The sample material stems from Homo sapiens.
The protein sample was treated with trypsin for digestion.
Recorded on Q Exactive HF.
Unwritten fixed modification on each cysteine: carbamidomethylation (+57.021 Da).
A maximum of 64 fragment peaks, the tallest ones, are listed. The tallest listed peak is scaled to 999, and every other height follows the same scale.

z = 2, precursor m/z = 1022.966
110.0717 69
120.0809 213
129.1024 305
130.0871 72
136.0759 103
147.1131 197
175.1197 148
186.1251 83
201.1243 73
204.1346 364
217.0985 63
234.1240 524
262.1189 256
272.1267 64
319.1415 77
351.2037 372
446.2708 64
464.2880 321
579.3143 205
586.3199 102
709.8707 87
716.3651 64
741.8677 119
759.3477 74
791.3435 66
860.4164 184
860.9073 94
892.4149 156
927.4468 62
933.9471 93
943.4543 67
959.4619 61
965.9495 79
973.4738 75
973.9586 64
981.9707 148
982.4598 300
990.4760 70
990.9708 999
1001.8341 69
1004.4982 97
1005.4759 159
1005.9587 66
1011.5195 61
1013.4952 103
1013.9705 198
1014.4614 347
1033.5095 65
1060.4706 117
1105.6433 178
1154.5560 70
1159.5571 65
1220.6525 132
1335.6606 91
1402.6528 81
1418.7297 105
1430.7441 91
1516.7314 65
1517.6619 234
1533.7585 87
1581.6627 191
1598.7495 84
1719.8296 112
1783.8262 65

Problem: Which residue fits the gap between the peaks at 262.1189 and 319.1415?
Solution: Between the peaks lies a gap of 57.0226, matching glycine (G), for which the residue mass is 57.0215.

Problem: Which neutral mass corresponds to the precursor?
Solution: First m/z − 1.00728, then × 2: 2043.917 Da.

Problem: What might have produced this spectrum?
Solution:
1. NFGEDM[Oxidation]DDERLKDLFGK - high

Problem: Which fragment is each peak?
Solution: 120.0809 (Imm-F); 129.1024 (y1-H2O); 130.0871 (y1-NH3); 147.1131 (y1); 186.1251 (y2-H2O); 204.1346 (y2); 234.1240 (a2); 262.1189 (b2); 319.1415 (b3); 351.2037 (y3); 464.2880 (y4); 579.3143 (y5); 709.8707 (y12-CH4SO²⁺); 741.8677 (y12²⁺); 860.4164 (y15-CH4SO²⁺); 892.4149 (y15²⁺); 933.9471 (y16-CH4SO²⁺); 965.9495 (y16²⁺); 990.9708 (precursor-CH4SO²⁺); 1013.9705 (precursor-H2O²⁺); 1014.4614 (precursor-NH3²⁺); 1105.6433 (y9); 1418.7297 (y12-CH4SO); 1517.6619 (b13-CH4SO); 1533.7585 (y13-CH4SO); 1581.6627 (b13); 1719.8296 (y15-CH4SO); 1783.8262 (y15)

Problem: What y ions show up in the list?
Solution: y1, y2, y3, y4, y5, y9, y12, y15 and y16.

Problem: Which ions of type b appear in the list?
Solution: b2, b3 and b13.